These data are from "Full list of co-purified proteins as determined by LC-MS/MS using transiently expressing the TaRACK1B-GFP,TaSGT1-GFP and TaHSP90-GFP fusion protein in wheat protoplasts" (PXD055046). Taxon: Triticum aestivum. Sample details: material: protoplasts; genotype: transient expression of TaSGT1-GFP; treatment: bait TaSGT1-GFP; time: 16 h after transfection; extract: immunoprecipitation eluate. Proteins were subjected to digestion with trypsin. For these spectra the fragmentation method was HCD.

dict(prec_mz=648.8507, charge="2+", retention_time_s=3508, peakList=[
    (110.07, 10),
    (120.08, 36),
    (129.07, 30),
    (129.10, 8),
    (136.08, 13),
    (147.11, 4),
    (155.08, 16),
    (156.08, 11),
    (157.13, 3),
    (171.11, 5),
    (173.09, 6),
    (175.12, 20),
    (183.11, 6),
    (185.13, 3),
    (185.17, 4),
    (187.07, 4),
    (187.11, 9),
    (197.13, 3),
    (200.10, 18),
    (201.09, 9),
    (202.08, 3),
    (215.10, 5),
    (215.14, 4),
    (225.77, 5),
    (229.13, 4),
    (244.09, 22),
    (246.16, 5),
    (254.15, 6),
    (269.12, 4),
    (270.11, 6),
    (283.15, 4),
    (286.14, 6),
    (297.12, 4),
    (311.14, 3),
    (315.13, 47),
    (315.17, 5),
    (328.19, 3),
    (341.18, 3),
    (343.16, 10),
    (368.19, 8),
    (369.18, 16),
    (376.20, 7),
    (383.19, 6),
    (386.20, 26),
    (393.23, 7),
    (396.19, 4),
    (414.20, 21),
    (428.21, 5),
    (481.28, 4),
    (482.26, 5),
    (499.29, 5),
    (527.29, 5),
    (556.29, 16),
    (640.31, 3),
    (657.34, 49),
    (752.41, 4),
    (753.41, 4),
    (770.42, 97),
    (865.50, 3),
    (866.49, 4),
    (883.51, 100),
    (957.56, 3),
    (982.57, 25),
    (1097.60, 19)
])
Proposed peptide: AGADVILTYFAR, firm, 99%
PTMs: none | Theoretical neutral mass: 1295.6874 Da | Precursor neutral mass: 1295.687 Da
Ion assignments:
883.51,y7
770.42,y6
657.34,y5
315.13,b4
120.08,immonium F
129.07,b2
386.20,a5
982.57,y8
244.09,int. GAD
414.20,b5
175.12,y1
1097.60,y9
200.10,b3
556.29,y4
136.08,immonium Y
343.16,int. GADV
187.11,int. DV-28
376.20,y3-17
393.23,y3
286.14,int. ADV
246.16,y2
499.29,a6
215.10,int. DV
527.29,b6
752.41,y6-18
187.07,int. AD
396.19,b5-18
229.13,y2-17
283.15,int. YF-28
297.12,b4-18
215.14,int. LT
328.19,int. DVI
311.14,int. YF
640.31,y5-17
197.13,int. LT-18
865.50,y7-18